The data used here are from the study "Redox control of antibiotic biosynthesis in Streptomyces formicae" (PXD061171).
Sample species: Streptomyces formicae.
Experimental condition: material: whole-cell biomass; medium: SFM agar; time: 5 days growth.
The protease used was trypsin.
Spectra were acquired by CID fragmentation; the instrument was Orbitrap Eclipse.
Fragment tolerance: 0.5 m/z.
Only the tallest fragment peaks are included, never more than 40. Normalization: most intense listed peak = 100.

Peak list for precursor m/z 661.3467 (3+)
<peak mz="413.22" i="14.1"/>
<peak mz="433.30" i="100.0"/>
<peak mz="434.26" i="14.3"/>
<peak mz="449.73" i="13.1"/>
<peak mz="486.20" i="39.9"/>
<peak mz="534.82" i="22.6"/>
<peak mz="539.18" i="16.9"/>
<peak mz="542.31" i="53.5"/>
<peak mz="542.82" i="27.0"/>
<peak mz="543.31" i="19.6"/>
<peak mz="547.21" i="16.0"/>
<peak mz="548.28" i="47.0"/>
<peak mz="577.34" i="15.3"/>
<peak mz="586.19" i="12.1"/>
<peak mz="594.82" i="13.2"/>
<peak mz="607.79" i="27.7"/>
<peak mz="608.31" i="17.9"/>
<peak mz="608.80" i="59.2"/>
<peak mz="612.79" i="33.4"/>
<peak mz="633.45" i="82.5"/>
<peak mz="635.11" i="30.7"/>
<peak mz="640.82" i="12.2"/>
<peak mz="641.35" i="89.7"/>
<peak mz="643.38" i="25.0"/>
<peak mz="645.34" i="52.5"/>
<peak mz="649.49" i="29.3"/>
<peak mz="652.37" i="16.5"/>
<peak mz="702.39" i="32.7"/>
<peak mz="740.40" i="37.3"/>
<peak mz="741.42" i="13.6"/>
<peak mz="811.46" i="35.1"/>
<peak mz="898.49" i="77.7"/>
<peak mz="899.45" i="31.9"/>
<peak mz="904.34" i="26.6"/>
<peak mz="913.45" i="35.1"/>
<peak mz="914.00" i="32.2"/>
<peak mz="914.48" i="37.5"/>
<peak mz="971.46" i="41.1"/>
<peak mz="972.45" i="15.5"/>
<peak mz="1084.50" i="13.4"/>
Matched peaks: y3 = 413.22, b1 = 433.30, b1 13C = 434.26, y8 2+ = 449.73, y10 2+ = 534.82, y4 = 542.31, b8 2+ = 542.82, b9-H2O 2+ = 577.34, b9 2+ = 586.19, b10-H2O 2+ = 612.79, y12 2+ = 640.82, y5 = 641.35, b3 = 645.34, b4 = 702.39, y6 = 740.40, y6 13C = 741.42, y7 = 811.46, y8 = 898.49, y8 13C = 899.45, b15 2+ = 904.34, b6 = 914.48, b7 = 971.46, b7 13C = 972.45, b8 = 1084.50
Putative peptide: [+304.2071]-QPDGPDGLSAVVEHTR
How sure: 99%
Lower-ranked matches: none close
Elemental formula: C78[13C]7H137N23[15N]2O29
Theoretical neutral mass: 1981.0190 Da
Precursor mass error: -0.3 ppm
Matched intensity: 62%
Bond coverage: 12 of 15
Protein's organism: Streptomyces formicae
Order not fixed by the main ion series: P2-D3, P5-D6, H14-T15